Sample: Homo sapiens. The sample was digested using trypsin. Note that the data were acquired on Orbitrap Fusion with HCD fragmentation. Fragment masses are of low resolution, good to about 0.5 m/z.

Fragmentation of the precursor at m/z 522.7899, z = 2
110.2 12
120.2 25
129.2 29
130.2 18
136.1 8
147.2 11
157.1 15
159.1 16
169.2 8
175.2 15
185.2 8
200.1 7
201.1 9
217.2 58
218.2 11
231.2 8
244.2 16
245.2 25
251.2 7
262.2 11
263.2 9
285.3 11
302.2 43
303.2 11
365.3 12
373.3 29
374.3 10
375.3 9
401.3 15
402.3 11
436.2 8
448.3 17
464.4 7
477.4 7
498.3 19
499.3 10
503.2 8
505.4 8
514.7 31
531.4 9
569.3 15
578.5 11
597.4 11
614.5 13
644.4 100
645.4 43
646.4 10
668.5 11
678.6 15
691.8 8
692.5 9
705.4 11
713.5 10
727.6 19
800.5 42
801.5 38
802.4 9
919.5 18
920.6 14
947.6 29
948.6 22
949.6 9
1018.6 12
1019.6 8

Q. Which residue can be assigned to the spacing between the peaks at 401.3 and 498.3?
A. Peak-to-peak difference 97.0; matches proline (P), residue mass 97.1.

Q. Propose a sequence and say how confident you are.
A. PFGVPVSVDK
ID confidence: 99%

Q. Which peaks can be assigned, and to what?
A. 120.2 (imm F), 129.2 (y1-H2O), 147.2 (y1), 217.2 (a2), 244.2 (y2-H2O), 245.2 (b2), 262.2 (y2), 302.2 (b3), 373.3 (a4), 401.3 (b4), 448.3 (y4), 498.3 (b5), 514.7 (parent-NH3 2+), 597.4 (b6), 644.4 (y6), 645.4 (y6 isotope), 800.5 (y8), 947.6 (y9), 948.6 (y9 isotope)

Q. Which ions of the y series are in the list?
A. y1, y2, y4, y6, y8 and y9.

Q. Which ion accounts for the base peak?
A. The signal at m/z 644.4 is annotated y6: the last 6 residues (PVSVDK), charge 1+.

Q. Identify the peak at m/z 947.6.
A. The identity of the m/z 947.6 peak is y9: the last 9 residues (FGVPVSVDK), charge 1+.